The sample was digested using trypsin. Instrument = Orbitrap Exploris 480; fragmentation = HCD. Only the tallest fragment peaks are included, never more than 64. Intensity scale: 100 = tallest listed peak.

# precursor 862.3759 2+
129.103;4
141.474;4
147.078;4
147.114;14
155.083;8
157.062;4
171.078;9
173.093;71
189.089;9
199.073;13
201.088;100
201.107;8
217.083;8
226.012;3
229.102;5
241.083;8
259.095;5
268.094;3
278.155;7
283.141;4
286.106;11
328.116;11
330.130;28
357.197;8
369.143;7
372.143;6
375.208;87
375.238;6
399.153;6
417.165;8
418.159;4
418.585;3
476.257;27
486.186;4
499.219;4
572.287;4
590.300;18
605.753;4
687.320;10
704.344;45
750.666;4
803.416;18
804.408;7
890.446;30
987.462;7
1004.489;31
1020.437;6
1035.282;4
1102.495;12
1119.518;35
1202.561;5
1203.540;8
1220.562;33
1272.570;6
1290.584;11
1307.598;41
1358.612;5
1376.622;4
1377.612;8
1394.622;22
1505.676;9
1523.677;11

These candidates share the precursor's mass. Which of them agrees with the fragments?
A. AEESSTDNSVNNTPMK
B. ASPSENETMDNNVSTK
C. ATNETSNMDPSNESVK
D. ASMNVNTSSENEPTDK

Option A: AEESSTDNSVNNTPMK. Matched b and y ions by option: 17 for A, 1 for B, 2 for C and 1 for D.

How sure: confident, 99%
Peak identities: 201.088 b2; 375.208 y3; 173.093 a2; 704.344 y6; 1307.598 y12; 1119.518 y10; 1220.562 y11; 1004.489 y9; 890.446 y8; 330.130 b3; 476.257 y4; 1394.622 y13; 590.300 y5; 803.416 y7; 147.114 y1; 199.073 int(ES-H2O); 1102.495 y10-NH3; 1523.677 y14; 687.320 y6-NH3; 189.089 int(ST); 1505.676 y14-H2O; 171.078 int(ST-H2O); 1203.540 y11-NH3; 417.165 b4; 1377.612 y13-NH3; 217.083 int(ES); 241.083 int(EE-H2O); 357.197 y3-H2O; 201.107 int(PM-CO); 987.462 y9-NH3; 278.155 y2; 399.153 b4-H2O; 1202.561 y11-H2O; 229.102 int(PM); 259.095 int(EE); 129.103 y1-H2O; 486.186 b5-H2O; 418.159 int(STDN); 1376.622 y13-H2O; 572.287 y5-H2O